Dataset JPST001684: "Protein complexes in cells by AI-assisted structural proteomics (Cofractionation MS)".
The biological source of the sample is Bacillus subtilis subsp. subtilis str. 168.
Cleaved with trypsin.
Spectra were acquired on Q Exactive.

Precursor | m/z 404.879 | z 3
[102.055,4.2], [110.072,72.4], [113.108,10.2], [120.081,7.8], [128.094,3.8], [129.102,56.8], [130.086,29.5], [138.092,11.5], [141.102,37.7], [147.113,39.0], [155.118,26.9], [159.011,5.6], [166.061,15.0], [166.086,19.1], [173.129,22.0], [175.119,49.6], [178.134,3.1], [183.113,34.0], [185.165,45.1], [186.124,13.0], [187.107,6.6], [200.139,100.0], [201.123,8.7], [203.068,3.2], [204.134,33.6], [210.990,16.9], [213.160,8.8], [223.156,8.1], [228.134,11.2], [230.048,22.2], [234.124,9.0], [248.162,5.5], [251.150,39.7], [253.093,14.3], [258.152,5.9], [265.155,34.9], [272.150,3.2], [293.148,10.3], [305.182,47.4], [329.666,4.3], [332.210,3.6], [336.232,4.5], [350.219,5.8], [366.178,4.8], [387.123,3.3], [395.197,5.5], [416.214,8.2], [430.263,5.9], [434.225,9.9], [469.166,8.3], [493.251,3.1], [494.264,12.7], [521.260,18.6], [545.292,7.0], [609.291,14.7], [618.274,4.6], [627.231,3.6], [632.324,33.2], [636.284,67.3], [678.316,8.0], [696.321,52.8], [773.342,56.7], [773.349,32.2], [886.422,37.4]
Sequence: NLVLHDSETGK
Match confidence: very high, 99%
Modifications: none; Theoretical neutral mass: 1211.6146 Da; Explained intensity: 58%; Bonds covered: 9 of 10; Taxon: Bacillus subtilis; Observed mass: 1211.615 Da; Order not fixed by the main ion series: N1-L2
Peak assignments:
147.113  y1
204.134  y2
305.182  y3
434.225  y4
521.260  y5
636.284  y6
773.342  y7
886.422  y8
493.251  y9(2+)
228.134  b2
129.102  y1-18
130.086  y1-17
186.124  y2-18
187.107  y2-17
416.214  y4-18
618.274  y6-18
200.139  a2
185.165  int(LV-28)
203.068  int(DS)
213.160  int(LV)
223.156  int(LH-28)
251.150  int(LH)
253.093  int(HD)
350.219  int(VLH)
366.178  int(LHD)
469.166  int(HDSE)
102.055  imm E
110.072  imm H